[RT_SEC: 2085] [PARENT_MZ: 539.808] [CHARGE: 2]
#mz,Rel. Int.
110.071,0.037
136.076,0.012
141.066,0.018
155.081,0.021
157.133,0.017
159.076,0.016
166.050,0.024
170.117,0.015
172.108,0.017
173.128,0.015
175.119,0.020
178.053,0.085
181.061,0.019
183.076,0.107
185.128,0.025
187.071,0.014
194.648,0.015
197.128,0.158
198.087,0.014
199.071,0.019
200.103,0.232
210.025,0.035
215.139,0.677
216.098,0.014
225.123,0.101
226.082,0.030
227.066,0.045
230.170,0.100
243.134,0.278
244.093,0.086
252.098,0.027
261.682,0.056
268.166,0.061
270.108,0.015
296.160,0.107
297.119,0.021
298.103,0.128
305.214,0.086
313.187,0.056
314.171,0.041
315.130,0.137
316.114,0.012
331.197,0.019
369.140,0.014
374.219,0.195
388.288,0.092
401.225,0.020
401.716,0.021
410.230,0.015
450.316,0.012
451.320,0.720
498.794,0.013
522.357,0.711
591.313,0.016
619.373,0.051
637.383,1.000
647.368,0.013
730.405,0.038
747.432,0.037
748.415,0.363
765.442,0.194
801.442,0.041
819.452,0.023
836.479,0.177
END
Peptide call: ELAQDAK(+304.21), probability 0.98
Mods: a TMTpro tag on K7
Molecular formula: C40[13C]7H80N10[15N]2O16
Calculated mass: 1077.5991 Da
Share of listed intensity explained: 79%
Backbone bonds with an ion: 5 of 6
Protein: Inositol 1,4,5-trisphosphate-gated calcium channel ITPR1 (Itpr1, P11881)
Taxon: Mus musculus
Measured neutral mass: 1077.601 Da
Residues whose order the peaks leave open: E1-L2
What each peak is: y1 451.320 | y2 522.357 | y3 637.383 | y4 765.442 | y5 836.479 | b2 243.134 | b3 314.171 | y3-H2O 619.373 | y4-H2O 747.432 | y4-NH3 748.415 | y4-H2O²⁺ 374.219 | y5-NH3 819.452 | y5-NH3²⁺ 410.230 | b2-H2O 225.123 | b3-H2O 296.160 | a2 215.139 | internal LA-CO 157.133 | internal DA-CO 159.076 | internal AQ-CO 172.108 | internal LA 185.128 | internal DA 187.071 | internal AQ 200.103 | internal QD-CO 216.098 | internal QD 244.093 | internal LAQ 313.187 | internal AQD 315.130 | whole tag 305.214

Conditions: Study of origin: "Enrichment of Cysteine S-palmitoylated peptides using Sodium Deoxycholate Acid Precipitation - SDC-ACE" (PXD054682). Organisms in this study: Acyrthosiphon pisum and Mus musculus. Experimental condition: material: tissue membrane protein fraction (pooled TMT mix of six tissues); tmt channels: kidney, heart, brain, liver, brown adipose tissue, white adipose tissue (2 replicates each), tissue mixture; extract: SDC-ACE enriched de-palmitoylated peptides; method: TMTpro labelling, high pH RP fractionation, Orbitrap Exploris 480, HCD; fraction: high pH fraction 04. Proteolysis was carried out with trypsin. The experiment used HCD for fragmentation.